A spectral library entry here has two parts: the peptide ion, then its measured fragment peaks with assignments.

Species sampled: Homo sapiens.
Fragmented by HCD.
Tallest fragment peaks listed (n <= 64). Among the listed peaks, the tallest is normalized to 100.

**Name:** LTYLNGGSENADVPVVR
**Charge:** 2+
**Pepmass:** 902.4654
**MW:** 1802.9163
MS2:
101.072 | 3
110.072 | 9
120.081 | 3
126.056 | 3
129.102 | 14
136.076 | 77 imm(Y)
138.055 | 6
147.113 | 7
168.066 | 3
175.119 | 30 y(1)
186.088 | 3 internal NA
187.072 | 8 internal AD
187.145 | 8 a(2)
197.129 | 12 b(2)-H2O
204.088 | 3
215.139 | 17 b(2)
226.120 | 3
227.176 | 3
228.135 | 9 internal LN
237.124 | 3 internal TY-CO
249.160 | 16 internal YL-CO
258.109 | 4
265.119 | 8 internal TY
274.189 | 7 y(2)
277.156 | 7 internal YL
283.142 | 2
288.204 | 2
360.192 | 62 b(3)-H2O
360.218 | 2
369.227 | 7
378.202 | 24 b(3)
391.199 | 3 internal YLN
444.176 | 3
453.283 | 3 y(4)-NH3
456.246 | 4
463.293 | 8
470.309 | 100 y(4)
474.239 | 3
492.250 | 3 internal TYLN
539.286 | 8
569.377 | 41 y(5)
645.326 | 4 b(6)-NH3
684.403 | 20 y(6)
714.627 | 3
755.444 | 19 y(7)
869.484 | 21 y(8)
873.477 | 3
883.526 | 7
884.514 | 3
998.528 | 20 y(9)
1029.594 | 3
1030.489 | 11
1085.564 | 24 y(10)
1124.570 | 2 y(11)-H2O
1142.583 | 20 y(11)
1183.716 | 3
1199.602 | 60 y(12)
1230.601 | 8
1296.635 | 11
1297.618 | 3
1313.645 | 61 y(13)
1409.716 | 3 y(14)-NH3
1426.728 | 17 y(14)
1590.807 | 3
Assignment confidence: almost certain

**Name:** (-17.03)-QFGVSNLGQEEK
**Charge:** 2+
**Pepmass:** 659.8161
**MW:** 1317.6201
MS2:
129.102 | 36 y(1)-H2O
130.086 | 3 y(1)-NH3
147.113 | 7 y(1)
157.097 | 3 internal GV
186.087 | 3 internal GQ
187.107 | 2 internal VS
202.082 | 5 internal SN
231.113 | 6 a(2)
240.134 | 2
244.128 | 4 internal GVS
256.003 | 2
258.144 | 6 y(2)-H2O
259.108 | 14 b(2)
273.029 | 2
276.155 | 8 y(2)
284.009 | 6
288.134 | 5 a(3)
297.030 | 3
315.040 | 19
315.129 | 2 internal GQE
315.165 | 3 internal SNL
316.129 | 5 b(3)
355.160 | 2
369.191 | 3
387.202 | 59 a(4)
405.198 | 9 y(3)
415.197 | 25 b(4)
428.213 | 2 internal LGQE
444.170 | 2 internal GQEE
471.988 | 7
484.218 | 4 b(5)-H2O
496.991 | 8
502.230 | 11 b(5)
515.245 | 2 y(4)-H2O
516.230 | 4 y(4)-NH3
520.993 | 2
522.256 | 3 y(10)-NH3++
533.255 | 4 y(4)
539.007 | 5
555.241 | 3
572.267 | 2 y(5)-H2O
573.255 | 2 y(5)-NH3
590.278 | 55 y(5)
598.258 | 3 b(6)-H2O
599.251 | 3 b(6)-NH3
612.267 | 2
616.271 | 2 b(6)
629.287 | 3
642.296 | 1
651.302 | 2 p-NH3++
685.346 | 2 y(6)-H2O
703.361 | 25 y(6)
729.356 | 14 b(7)
758.330 | 2
800.379 | 5 y(7)-NH3
817.404 | 24 y(7)
869.398 | 4
886.427 | 5 y(8)-H2O
887.411 | 16 y(8)-NH3
897.402 | 2 b(9)-NH3
904.436 | 100 y(8)
915.412 | 2
1043.493 | 1
1060.527 | 2 y(10)
Assignment confidence: almost certain

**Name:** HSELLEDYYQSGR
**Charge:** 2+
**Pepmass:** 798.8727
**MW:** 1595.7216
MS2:
102.055 | 6 imm(E)
110.072 | 100 imm(H)
117.501 | 3
120.081 | 3
129.103 | 4
136.076 | 7 imm(Y)
143.118 | 5
149.559 | 3
158.716 | 6
175.119 | 6 y(1)
179.093 | 3
196.845 | 4
201.711 | 3
209.103 | 4
223.156 | 6
225.098 | 56 b(2)
274.186 | 5
306.119 | 7
319.171 | 4 y(3)
322.187 | 24
336.130 | 6 b(3)-H2O
354.142 | 7 b(3)
355.071 | 4
452.216 | 4
467.225 | 13 b(4)
580.309 | 7 b(5)
736.700 | 14
737.036 | 6
737.377 | 11
771.332 | 4
773.363 | 25 y(6)
774.352 | 6
786.711 | 4
789.866 | 50 p-H2O++
824.377 | 6 b(7)
888.379 | 17 y(7)
951.977 | 4
979.467 | 24
979.981 | 28
1017.424 | 22 y(8)
1036.024 | 6
1036.520 | 23
1130.512 | 28 y(9)
1243.565 | 7
1244.590 | 5
1372.636 | 30 y(11)
1432.606 | 5
1459.668 | 34 y(12)
Assignment confidence: almost certain

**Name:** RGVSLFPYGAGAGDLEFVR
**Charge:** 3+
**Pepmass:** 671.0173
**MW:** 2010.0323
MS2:
147.113 | 3
158.092 | 19 y(1)-NH3
167.055 | 4
175.119 | 19 y(1)
186.087 | 23 internal GAG
225.041 | 3
233.130 | 18 internal PY-CO
233.165 | 3
241.093 | 3
261.124 | 5 internal PY
299.172 | 23
301.061 | 3
318.145 | 17 internal PYG
333.192 | 6
356.071 | 4
357.068 | 13
358.194 | 3
359.027 | 18
361.026 | 42
363.025 | 17
365.180 | 11
379.220 | 12 b(7)++
383.192 | 5
391.192 | 6
392.206 | 3
419.316 | 5
421.256 | 10 y(3)
430.091 | 3
431.087 | 17
433.084 | 6
436.257 | 3
464.250 | 3
489.261 | 12 b(9)++
491.257 | 4
504.283 | 6
513.317 | 21 b(5)
524.781 | 6 b(10)++
550.295 | 5 y(4)
619.632 | 3
632.389 | 20 a(6)
660.273 | 6
660.383 | 100 b(6)
663.382 | 28 y(5)
731.406 | 12
754.386 | 24
778.409 | 5 y(6)
788.394 | 19
828.919 | 4
835.428 | 48 y(7)
859.465 | 17
860.454 | 5
906.469 | 10 y(8)
907.485 | 5
920.492 | 11 b(8)
935.462 | 31
963.488 | 30 y(9)
977.520 | 17 b(9)
1034.522 | 12 y(10)
1048.553 | 21 b(10)
1091.549 | 21 y(11)
1105.590 | 6 b(11)
1106.574 | 5
1254.604 | 12 y(12)
1255.624 | 5
Assignment confidence: almost certain

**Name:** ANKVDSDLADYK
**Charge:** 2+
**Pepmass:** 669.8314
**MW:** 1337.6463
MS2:
129.102 | 84 y(1)-H2O
130.086 | 18 y(1)-NH3
136.075 | 17 imm(Y)
147.113 | 25 y(1)
226.119 | 27
297.156 | 19 b(3)-NH3
310.177 | 82 y(2)
314.181 | 9 b(3)
338.183 | 28
353.219 | 16
359.027 | 9
361.025 | 9
395.239 | 9 b(4)-H2O
413.252 | 35 b(4)
425.203 | 17 y(3)
466.303 | 16
556.346 | 20
557.269 | 18
577.293 | 24 y(10)++
609.325 | 16 y(5)
611.319 | 14
615.316 | 9 b(6)
621.985 | 16
629.660 | 9
629.824 | 15
632.490 | 16
632.831 | 17
636.320 | 16
637.758 | 30
639.159 | 18
640.668 | 20
642.502 | 19
643.498 | 50
643.666 | 48
643.829 | 28
646.336 | 15
646.501 | 53
646.667 | 60
646.837 | 38
648.330 | 20
648.503 | 9
651.006 | 21
651.175 | 45
651.339 | 25
653.840 | 24
654.011 | 36
654.176 | 62
655.679 | 9
655.848 | 20
658.515 | 16
658.682 | 17
658.855 | 9
661.334 | 26
661.521 | 15
661.680 | 9
666.193 | 9
724.368 | 9
766.785 | 16
772.198 | 14
811.379 | 16 y(7)
926.411 | 100 y(8)
937.331 | 9
1025.477 | 72 y(9)
1029.474 | 17 b(10)
Assignment confidence: almost certain

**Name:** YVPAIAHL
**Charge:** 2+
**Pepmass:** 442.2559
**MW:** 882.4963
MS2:
110.072 | 24 imm(H)
119.049 | 2
120.081 | 5
129.102 | 3
132.102 | 2 y(1)
136.076 | 100 imm(Y)
141.102 | 13 internal PA-CO
143.073 | 3
143.118 | 2
156.077 | 3
158.096 | 30
162.103 | 4
168.081 | 2
169.097 | 21 internal PA
171.149 | 2
173.129 | 4
175.119 | 3
181.109 | 5 internal AH-CO
184.076 | 1
185.107 | 5
190.098 | 3
190.122 | 6
192.077 | 3
196.075 | 6
209.103 | 17 internal AH
223.155 | 3
231.645 | 14
235.144 | 100 a(2)
240.134 | 2
245.642 | 19
251.150 | 9 y(2)-H2O
254.647 | 4
255.145 | 5
263.139 | 9 b(2)
269.161 | 52 y(2)
272.172 | 3
282.181 | 16 internal PAI
305.160 | 2
311.189 | 64 y(6)++
322.188 | 12 y(3)-H2O
324.146 | 3
325.223 | 5
340.161 | 2
340.198 | 24 y(3)
353.218 | 15 internal PAIA
365.229 | 5
377.193 | 1
385.255 | 2
393.223 | 7 internal AIAH
411.234 | 1
421.217 | 3
453.282 | 20 y(4)
456.294 | 6
462.281 | 19
490.277 | 29 internal PAIAH
508.288 | 8
524.320 | 34 y(5)
575.365 | 1
603.363 | 7
613.384 | 2
621.372 | 56 y(6)
669.404 | 11
686.346 | 6
724.412 | 18
Assignment confidence: almost certain